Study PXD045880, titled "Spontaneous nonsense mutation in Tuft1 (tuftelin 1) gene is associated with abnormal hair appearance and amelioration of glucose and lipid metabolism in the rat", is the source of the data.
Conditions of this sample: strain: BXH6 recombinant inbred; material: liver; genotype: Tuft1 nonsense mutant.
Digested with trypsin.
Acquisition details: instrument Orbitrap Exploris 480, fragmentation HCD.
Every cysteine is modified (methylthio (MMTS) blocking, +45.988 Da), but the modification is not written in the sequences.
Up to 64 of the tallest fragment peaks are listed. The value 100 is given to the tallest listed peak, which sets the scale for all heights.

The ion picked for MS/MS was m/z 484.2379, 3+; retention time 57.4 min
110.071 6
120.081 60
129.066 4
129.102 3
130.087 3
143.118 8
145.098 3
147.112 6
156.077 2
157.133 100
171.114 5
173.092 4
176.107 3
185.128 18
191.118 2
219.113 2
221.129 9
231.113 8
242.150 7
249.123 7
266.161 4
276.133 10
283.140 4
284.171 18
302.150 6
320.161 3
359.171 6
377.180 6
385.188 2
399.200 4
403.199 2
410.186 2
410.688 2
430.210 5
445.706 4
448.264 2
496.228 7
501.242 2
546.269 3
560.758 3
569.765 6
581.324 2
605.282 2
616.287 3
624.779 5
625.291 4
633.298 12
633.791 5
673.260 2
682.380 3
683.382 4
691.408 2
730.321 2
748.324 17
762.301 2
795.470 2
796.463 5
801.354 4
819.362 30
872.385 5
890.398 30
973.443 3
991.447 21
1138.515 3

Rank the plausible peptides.
AIGAFTAADSFDHK, 99%

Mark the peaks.
a2: 157.13
F immonium: 120.08
y8: 890.40
y7: 819.36
y9: 991.45
b2: 185.13
y2: 284.17
y6: 748.32
y5: 633.30
int GAF: 276.13
int FT-28: 221.13
int FT-18: 231.11
int IG-28: 143.12
y9^2+: 496.23
b3: 242.15
int FT: 249.12
int AFT-18: 302.15
H immonium: 110.07
int GAFT: 377.18
y10^2+: 569.77
y1: 147.11
y12-18^2+: 624.78
y12^2+: 633.79
y8-18: 872.39
int IG: 171.11
int TA: 173.09
y8^2+: 445.71
int GA: 129.07
y2-18: 266.16
y7-18: 801.35
y3: 399.20
int TA-28: 145.10
y10: 1138.52
y4: 546.27
y1-17: 130.09
y10-18^2+: 560.76
y9-18: 973.44
y1-18: 129.10
int AFT: 320.16
y6-18: 730.32
int AF-28: 191.12
y7^2+: 410.19
y11^2+: 605.28
int AF: 219.11

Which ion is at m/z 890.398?
At m/z 890.398 the ion is y8, which denotes the last 8 residues (AADSFDHK), charge 1+.

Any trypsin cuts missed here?
Zero missed sites.